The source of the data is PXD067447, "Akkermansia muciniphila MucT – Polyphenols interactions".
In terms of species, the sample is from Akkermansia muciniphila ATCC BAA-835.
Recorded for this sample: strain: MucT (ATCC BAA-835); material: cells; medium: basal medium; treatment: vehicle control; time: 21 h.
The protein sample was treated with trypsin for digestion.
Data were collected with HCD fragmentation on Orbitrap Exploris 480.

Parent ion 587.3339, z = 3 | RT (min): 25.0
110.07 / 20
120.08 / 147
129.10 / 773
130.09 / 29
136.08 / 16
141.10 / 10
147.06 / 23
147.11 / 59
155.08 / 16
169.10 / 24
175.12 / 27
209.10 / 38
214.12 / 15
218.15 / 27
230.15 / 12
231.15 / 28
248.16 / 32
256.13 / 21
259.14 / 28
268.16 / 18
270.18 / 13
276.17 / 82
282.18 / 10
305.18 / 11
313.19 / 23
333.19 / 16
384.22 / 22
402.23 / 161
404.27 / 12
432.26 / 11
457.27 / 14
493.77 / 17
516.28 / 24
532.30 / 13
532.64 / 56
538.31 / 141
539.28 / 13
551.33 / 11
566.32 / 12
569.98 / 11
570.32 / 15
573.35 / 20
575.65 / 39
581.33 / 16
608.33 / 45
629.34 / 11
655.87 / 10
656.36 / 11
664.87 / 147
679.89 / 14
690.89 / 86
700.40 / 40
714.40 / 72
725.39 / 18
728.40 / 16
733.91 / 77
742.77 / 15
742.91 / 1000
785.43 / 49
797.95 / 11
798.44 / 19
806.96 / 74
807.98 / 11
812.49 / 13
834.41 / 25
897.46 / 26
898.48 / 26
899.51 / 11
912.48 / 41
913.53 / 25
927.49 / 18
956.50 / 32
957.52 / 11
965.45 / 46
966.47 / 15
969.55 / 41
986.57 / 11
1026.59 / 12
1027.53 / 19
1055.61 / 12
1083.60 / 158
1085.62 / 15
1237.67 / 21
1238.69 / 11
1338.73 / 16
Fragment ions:
120.08	Imm-F
129.10	y(1)-H2O
130.09	y(1)-NH3
147.11	y(1)
155.08	internal PG
230.15	y(2)-H2O
248.16	y(2)
256.13	internal PGT
259.14	b(2)-NH3
270.18	internal GVL
276.17	b(2)
305.18	y(3)
333.19	b(3)
384.22	y(4)-H2O
402.23	y(4)
404.27	a(4)
432.26	b(4)
516.28	y(5)
538.31	y(15)+++
581.33	precursor-H2O+++
608.33	y(11)++
655.87	y(12)-H2O++
656.36	y(12)-NH3++
664.87	y(12)++
679.89	b(12)++
700.40	y(7)
714.40	y(13)++
728.40	b(13)++
733.91	y(14)-H2O++
742.91	y(14)++
797.95	y(15)-H2O++
798.44	b(15)-H2O++
806.96	y(15)++
912.48	y(9)
Plausible peptides:
- FKGVLFRPDIANPGTK: secure
Modifications: none | Elemental formula: C82H130N22O21 | Precursor mass error: +1.0 ppm | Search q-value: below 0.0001 | Taxon: Akkermansia muciniphila | Measured neutral mass: 1758.980 Da